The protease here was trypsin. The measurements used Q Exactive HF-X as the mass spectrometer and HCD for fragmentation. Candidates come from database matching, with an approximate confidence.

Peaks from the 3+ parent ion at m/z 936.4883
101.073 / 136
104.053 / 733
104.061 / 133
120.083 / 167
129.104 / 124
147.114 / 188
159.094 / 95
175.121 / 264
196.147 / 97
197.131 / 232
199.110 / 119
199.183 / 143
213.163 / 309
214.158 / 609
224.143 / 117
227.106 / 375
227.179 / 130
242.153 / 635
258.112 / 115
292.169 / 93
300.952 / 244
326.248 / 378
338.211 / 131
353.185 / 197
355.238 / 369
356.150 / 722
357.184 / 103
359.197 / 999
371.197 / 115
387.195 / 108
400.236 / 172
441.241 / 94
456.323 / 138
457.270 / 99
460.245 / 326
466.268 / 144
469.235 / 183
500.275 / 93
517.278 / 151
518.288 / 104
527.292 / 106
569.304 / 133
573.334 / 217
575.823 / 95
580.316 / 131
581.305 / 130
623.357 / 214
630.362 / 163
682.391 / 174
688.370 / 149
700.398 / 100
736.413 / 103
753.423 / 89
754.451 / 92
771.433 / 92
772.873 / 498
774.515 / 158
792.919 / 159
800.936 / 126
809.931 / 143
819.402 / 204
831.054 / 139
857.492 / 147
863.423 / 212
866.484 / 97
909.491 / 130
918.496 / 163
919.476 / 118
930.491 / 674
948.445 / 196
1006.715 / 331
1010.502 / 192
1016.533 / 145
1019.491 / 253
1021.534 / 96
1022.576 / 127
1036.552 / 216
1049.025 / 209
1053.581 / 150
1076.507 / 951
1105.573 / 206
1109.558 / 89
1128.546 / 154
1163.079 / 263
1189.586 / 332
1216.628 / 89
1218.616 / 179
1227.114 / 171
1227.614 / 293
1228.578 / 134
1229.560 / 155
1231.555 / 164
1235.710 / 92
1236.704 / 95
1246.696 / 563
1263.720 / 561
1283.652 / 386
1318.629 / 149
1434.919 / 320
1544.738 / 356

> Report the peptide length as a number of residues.
The peptide is 25 residues long.

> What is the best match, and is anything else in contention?
QLLQDLGREPLPEEIGAEMDLTPDK (confidence 0.99)

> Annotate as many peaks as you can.
a1 101.073, immonium M 104.053, y1-18 129.104, y1 147.114, internal-TP 199.110, internal-LL-28 199.183, a2 214.158, b2-18 224.143, internal-EP 227.106, internal-LL 227.179, b2 242.153, internal-GAE 258.112, b3-17 338.211, b3 355.238, internal-PEE 356.150, internal-LQD 357.184, y3 359.197, internal-EIGA 371.197, y4 460.245, b4-17 466.268, internal-LPEE 469.235, b9-18^2 518.288, b9^2 527.292, y5 573.334, b10^2 575.823, b5-18 580.316, b5-17 581.305, b11-18^2 623.357, y6 688.370, b13-18^2 736.413, y14^2 772.873, b14-18^2 800.936, b14^2 809.931, y7 819.402, b15^2 866.484, y8 948.445, y9 1019.491, b9-17 1036.552, y19^2 1049.025, b9 1053.581, y10 1076.507, y20^2 1105.573, b20-17^2 1109.558, y21^2 1163.079, y11 1189.586, b22-17^2 1216.628, y22-17^2 1218.616, y22^2 1227.114, y22^2 13C 1227.614, b11-17 1246.696, b11 1263.720, y23^2 1283.652, y12 1318.629, y14 1544.738

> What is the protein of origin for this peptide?
RNA polymerase sigma factor SigA (rpoD, A0AB35G0F0, Leuconostoc gelidum), residues 285 to 309.